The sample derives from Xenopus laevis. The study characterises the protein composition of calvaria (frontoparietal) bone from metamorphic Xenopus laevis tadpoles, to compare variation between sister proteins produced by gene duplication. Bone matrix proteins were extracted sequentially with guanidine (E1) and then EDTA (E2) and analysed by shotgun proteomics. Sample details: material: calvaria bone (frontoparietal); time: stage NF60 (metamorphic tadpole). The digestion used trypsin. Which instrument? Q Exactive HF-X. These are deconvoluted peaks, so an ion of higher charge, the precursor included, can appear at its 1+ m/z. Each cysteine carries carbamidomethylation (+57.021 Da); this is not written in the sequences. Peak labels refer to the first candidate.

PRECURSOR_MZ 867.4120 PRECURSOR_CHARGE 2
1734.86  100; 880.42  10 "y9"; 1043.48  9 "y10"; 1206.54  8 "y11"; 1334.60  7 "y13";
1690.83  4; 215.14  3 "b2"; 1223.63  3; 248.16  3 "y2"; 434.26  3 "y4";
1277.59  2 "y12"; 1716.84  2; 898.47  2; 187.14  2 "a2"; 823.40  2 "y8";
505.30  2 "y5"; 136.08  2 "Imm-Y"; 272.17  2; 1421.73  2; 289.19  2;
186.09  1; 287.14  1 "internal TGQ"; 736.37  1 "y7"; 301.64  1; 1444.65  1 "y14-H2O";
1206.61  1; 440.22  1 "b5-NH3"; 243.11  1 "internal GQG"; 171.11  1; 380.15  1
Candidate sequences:
1) LTGQGAYYGSCAASVTK: 0.99
Matched intensity: 32%
Bonds covered: 11 of 16
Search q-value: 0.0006
Residues the ladder does not order: L1-T2, G3-Q4, C11-A12, S14-V15, T16-K17